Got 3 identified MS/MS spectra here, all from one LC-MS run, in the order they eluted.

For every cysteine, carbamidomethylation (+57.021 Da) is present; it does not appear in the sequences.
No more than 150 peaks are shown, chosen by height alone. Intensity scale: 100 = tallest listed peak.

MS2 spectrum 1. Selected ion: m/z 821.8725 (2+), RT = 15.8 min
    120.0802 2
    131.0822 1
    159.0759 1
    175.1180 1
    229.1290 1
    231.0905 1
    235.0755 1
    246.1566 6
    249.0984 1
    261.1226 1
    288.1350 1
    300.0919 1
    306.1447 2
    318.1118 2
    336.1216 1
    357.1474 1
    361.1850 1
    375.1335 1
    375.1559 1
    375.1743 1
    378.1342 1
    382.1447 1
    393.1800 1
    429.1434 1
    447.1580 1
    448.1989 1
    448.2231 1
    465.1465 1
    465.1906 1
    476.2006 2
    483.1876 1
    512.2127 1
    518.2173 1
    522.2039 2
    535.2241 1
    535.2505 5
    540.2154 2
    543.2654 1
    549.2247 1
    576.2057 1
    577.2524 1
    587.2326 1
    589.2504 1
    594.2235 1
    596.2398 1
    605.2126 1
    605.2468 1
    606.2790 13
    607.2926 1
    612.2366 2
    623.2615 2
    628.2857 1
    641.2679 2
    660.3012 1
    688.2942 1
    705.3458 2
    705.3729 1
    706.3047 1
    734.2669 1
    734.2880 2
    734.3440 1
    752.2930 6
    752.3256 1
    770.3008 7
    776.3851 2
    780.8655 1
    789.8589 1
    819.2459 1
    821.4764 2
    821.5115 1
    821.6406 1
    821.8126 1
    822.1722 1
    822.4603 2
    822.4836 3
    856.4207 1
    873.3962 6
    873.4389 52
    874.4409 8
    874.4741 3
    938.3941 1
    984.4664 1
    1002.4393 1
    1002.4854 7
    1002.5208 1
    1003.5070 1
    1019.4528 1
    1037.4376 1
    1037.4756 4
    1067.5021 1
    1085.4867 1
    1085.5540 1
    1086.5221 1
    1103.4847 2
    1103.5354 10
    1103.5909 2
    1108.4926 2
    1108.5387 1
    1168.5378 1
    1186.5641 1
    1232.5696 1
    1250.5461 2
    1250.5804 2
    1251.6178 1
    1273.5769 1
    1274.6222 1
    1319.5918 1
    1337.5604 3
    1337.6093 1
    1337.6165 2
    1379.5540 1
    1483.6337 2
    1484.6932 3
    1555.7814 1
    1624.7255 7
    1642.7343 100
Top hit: SAFSM[Oxidation]TEPAVASSDAR - 99%
Fragment assignments: parent 1642.7343, y9 873.4389, y6 606.2790, y11 1103.5354, y9 iso1 874.4409, y10 1002.4854, b7 770.3008, b7-H2O 752.2930, y2 246.1566, y5 535.2505, b10 1037.4756, y14 1484.6932, b5-H2O 522.2039, y12 1250.5804, y7 705.3458, b5 540.2154, b6-H2O 623.2615, b6 641.2679, b11 1108.4926, y8 776.3851, b3 306.1447, immonium F 120.0802, int(SM[Oxidation]T-H2O) 318.1118, b4 393.1800, y13 1337.6093, b9 938.3941, y13-H2O²⁺ 660.3012, b3-H2O 288.1350, b10-H2O 1019.4528, b4-H2O 375.1743, b7-CH4SO 706.3047, y3 361.1850, y4 448.2231, int(SM[Oxidation]T) 336.1216, int(M[Oxidation]TE) 378.1342, int(FSM[Oxidation]) 382.1447, y5-NH3 518.2173, y13-H2O 1319.5918, int(SM[Oxidation]) 235.0755, y11-NH3 1086.5221, y9-NH3 856.4207, y10-H2O 984.4664, y6-NH3 589.2504, y2-NH3 229.1290, b2 159.0759, y11-H2O²⁺ 543.2654, y12-H2O 1232.5696, y1 175.1180, b14-H2O 1379.5540, a2 131.0822

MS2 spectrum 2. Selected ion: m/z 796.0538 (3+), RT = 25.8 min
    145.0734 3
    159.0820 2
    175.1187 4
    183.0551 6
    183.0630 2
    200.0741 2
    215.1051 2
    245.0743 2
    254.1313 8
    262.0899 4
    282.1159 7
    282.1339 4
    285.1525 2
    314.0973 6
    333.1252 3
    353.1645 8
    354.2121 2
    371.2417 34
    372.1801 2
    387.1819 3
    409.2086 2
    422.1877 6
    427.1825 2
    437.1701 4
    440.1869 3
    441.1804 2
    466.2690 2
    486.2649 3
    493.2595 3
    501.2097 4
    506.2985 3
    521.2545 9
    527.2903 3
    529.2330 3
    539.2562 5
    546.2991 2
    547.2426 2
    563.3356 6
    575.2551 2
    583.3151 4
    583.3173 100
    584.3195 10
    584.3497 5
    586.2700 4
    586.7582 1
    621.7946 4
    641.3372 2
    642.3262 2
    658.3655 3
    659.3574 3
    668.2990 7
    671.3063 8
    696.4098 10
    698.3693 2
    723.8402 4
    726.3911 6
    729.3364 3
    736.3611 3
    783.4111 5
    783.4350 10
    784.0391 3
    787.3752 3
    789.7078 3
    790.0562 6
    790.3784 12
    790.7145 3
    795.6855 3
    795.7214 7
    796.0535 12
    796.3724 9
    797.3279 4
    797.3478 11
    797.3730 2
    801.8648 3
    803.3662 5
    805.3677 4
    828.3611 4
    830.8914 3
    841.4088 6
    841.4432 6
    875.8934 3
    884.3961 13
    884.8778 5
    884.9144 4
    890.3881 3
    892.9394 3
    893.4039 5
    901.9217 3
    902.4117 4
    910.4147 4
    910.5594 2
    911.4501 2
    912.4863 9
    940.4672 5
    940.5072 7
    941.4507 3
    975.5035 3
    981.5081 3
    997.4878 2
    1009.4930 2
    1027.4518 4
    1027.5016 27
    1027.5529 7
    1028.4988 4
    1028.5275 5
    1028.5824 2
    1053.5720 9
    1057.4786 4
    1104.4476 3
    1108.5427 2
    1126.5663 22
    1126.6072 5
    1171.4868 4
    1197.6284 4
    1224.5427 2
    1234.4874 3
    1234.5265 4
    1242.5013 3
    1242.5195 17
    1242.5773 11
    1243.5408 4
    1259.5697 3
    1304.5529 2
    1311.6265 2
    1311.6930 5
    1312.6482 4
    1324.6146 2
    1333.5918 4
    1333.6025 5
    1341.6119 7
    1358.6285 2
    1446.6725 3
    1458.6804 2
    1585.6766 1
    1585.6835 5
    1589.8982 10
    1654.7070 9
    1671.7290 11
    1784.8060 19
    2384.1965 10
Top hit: YDGTPGTIADQDVLVDYGAFLR - 90%
Fragment assignments: parent-NH3³⁺ 790.3784, parent³⁺ 796.0535, y9 1053.5720, y8 940.5072, y6 726.3911, y5 563.3356, parent-H2O³⁺ 790.0562, y7 841.4088, b13 1333.5918, b4 437.1701, b12 1234.5265, y1 175.1187, b8 805.3677, b14 1446.6725, b8-H2O 787.3752, y4 506.2985, y9²⁺ 527.2903, y18²⁺ 975.5035, parent-NH3³⁺ iso1 790.7145, y12²⁺ 698.3693, y5-NH3 546.2991

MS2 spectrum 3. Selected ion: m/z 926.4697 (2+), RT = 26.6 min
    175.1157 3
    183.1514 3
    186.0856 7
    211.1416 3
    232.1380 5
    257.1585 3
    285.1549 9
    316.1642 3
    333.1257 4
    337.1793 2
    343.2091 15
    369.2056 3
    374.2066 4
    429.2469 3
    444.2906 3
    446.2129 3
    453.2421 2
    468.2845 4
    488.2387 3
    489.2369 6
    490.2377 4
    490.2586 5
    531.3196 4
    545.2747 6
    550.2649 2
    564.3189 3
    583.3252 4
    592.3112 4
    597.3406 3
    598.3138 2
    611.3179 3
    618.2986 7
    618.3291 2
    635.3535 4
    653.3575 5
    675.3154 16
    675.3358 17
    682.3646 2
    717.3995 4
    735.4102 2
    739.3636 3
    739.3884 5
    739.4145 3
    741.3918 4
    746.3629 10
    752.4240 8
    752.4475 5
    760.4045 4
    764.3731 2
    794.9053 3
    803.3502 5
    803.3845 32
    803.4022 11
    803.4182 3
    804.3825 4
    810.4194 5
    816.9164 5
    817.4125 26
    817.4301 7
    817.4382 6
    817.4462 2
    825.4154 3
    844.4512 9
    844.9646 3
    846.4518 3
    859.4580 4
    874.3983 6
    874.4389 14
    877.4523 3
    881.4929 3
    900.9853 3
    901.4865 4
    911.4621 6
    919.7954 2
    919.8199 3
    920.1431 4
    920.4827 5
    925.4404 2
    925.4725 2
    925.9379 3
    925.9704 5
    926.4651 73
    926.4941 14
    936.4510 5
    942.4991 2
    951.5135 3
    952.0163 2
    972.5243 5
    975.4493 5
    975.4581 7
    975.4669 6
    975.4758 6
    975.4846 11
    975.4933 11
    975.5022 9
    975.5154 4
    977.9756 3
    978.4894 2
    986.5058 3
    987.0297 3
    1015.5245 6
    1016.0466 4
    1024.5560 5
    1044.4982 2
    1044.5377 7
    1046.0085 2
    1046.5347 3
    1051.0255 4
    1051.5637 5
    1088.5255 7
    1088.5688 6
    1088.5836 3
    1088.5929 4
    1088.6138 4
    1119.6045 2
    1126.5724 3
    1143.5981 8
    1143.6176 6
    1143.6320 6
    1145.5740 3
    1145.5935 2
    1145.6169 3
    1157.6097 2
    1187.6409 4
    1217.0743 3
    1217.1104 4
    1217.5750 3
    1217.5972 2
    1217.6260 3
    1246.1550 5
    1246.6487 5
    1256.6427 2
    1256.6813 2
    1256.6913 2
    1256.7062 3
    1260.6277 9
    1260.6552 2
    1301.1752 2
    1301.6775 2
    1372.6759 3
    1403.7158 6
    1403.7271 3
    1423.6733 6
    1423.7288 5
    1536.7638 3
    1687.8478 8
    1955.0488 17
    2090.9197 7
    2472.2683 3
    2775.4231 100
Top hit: AFPLYDGLEEWSLVGR - 90%
Fragment assignments: parent²⁺ 926.4651, y14²⁺ 817.4125, y8 975.4933, b7-H2O 746.3629, y11 1260.6277, y12 1423.6733, y9 1088.5688, y2 232.1380, y6 717.3995, y5 531.3196, b5 592.3112, y8²⁺ 488.2387, y10 1145.5740, y7 846.4518, b4 429.2469, y4 444.2906, b8 877.4523, y1 175.1157, a5 564.3189, y13 1536.7638, b3 316.1642

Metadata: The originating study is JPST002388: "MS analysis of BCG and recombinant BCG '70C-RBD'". The study checks expression of a recombinant fusion protein (MPB70 C-terminal region with the SARS-CoV-2 spike receptor-binding domain) in Mycobacterium bovis BCG. Culture filtrate and cell lysate of parental BCG and recombinant BCG 70C-RBD were separated by SDS-PAGE, and bands near 40 and 60 kDa were analysed by LC-MS/MS. Sample details: organism: Mycobacterium bovis BCG; medium: Sauton medium; extract: SDS-PAGE gel band, in-gel trypsin digest. Proteolysis was carried out with trypsin. Mass spectrometer used: TripleTOF 5600.